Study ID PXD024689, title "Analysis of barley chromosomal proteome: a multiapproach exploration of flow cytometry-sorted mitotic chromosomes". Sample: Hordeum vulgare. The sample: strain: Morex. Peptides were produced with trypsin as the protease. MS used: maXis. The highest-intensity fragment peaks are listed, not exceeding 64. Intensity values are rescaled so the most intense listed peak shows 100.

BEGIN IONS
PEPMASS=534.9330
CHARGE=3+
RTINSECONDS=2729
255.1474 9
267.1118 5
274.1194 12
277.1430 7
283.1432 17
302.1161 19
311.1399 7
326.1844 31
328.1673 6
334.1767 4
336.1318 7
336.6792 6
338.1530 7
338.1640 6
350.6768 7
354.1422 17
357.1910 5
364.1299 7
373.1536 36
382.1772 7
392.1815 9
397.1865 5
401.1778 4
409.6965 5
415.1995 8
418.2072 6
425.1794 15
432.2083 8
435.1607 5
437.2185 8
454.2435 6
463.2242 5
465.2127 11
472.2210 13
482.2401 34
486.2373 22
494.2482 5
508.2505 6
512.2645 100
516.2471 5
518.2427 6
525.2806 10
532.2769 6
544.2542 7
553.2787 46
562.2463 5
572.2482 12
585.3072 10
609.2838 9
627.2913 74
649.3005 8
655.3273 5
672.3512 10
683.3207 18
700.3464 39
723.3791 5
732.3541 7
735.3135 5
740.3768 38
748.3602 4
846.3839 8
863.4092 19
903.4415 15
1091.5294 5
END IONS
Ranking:
1) KSEHAFYLDWAVH: 99%
Mods: none
Calculated monoisotopic mass: 1601.7627 Da
Error: +9.0 ppm
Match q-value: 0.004
Measured neutral mass: 1601.777 Da
Specificity: one end was not made by the enzyme
Interpreted peaks:
255.1474	y2
326.1844	y3
512.2645	y4
627.2913	y5
740.3768	y6
903.4415	y7
463.2242	y11+++
482.2401	b4
553.2787	b5
277.1430	b5++
700.3464	b6
350.6768	b6++
863.4092	b7
432.2083	b7++
1091.5294	b9
609.2838	y5-H2O
465.2127	b4-NH3
683.3207	b6-NH3
846.3839	b7-NH3
454.2435	a4
525.2806	a5
672.3512	a6
267.1118	int(EH)
274.1194	int(DW-CO)
302.1161	int(DW)
311.1399	int(FY)
336.1318	int(SEH-H2O)
354.1422	int(SEH)
373.1536	int(DWA)
382.1772	int(AFY)
392.1815	int(YLD)
415.1995	int(LDW)
425.1794	int(SEHA)
472.2210	int(DWAV)
486.2373	int(LDWA)